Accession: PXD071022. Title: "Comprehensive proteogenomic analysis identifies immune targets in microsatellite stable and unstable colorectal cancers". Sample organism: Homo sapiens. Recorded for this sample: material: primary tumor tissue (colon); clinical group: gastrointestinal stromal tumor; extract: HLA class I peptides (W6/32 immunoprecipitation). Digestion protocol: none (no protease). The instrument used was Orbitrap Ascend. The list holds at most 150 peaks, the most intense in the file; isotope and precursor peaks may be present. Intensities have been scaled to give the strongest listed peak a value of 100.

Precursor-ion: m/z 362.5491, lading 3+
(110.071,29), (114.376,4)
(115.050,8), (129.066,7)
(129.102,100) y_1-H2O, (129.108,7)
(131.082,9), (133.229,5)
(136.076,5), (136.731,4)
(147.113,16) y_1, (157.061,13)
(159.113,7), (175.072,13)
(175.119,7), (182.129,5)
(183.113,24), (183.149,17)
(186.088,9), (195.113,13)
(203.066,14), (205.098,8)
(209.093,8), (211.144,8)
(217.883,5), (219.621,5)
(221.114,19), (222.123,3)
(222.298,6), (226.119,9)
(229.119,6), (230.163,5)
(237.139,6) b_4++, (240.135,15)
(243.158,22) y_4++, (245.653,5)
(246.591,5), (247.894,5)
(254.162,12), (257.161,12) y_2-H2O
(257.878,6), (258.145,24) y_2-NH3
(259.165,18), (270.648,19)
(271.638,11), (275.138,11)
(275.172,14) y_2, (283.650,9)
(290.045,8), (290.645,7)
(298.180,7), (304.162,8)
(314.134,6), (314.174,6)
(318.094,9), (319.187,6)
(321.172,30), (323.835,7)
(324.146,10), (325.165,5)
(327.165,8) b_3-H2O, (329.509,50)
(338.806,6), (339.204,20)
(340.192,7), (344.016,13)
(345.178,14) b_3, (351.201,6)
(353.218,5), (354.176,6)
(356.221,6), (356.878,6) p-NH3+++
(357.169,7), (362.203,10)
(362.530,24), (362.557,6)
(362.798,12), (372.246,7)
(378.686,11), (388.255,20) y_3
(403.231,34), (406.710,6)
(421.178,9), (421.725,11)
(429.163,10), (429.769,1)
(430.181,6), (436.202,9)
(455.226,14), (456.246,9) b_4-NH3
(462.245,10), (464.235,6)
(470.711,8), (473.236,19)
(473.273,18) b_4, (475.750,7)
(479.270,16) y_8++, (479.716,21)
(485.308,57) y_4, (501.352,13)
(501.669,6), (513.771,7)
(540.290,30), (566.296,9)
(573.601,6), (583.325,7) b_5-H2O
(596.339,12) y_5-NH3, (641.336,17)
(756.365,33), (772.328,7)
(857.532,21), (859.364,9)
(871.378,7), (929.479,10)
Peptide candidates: {"KTDKQPLQK": 0.99}
Modified residues: none
Elemental formula: C47H84N14O15
Share of listed intensity explained: 26%
Bond coverage: 7 of 8
Protein match: Leucine--tRNA ligase, cytoplasmic (LARS1, Q9P2J5)
Location: 924-932
Species: Homo sapiens
Residues the ladder does not order: T2-D3
Probable co-eluting peptide: KSDDTHREV (3+, m/z 362.84): 403.231 = y_3, 540.290 = y_4, 641.336 = y_5, 756.365 = y_6